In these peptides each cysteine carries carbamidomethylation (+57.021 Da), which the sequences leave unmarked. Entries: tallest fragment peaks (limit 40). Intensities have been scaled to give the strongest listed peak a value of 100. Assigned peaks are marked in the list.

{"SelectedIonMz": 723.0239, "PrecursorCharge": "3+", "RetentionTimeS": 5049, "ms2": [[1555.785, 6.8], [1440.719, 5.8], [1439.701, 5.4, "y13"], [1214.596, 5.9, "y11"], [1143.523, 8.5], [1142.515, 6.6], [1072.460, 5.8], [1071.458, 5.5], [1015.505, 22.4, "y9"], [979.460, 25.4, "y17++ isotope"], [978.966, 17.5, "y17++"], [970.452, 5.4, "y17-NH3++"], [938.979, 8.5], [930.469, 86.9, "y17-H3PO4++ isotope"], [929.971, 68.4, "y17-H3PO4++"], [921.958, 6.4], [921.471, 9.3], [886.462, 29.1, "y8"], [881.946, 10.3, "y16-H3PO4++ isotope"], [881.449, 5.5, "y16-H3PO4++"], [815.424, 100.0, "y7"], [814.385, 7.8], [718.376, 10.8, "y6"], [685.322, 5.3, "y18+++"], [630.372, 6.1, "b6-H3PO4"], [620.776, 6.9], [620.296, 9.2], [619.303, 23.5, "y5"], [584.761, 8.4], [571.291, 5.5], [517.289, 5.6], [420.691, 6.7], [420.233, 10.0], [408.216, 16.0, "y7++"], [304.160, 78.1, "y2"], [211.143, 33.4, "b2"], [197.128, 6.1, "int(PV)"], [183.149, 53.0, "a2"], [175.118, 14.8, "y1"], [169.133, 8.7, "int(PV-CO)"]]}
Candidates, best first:
#1 LPPPRS[Phospho]PQAQEAPVSIDER - confident
Modified residues: phosphorylation on S6
Molecular formula: C90H148N27O33P
Precursor error: +1.3 ppm
Matched intensity: 84%
Bonds covered: 11 of 18

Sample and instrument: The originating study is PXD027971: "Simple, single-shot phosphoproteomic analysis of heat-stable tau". The study covers Macaca mulatta and Rattus norvegicus. Sample conditions: material: dorsolateral prefrontal cortex; time: 28.6 years of age; age group: aged; extract: heat-stable fraction, TiO2 phosphopeptide enrichment. The protein sample was treated with trypsin for digestion. Acquisition was done on Q Exactive.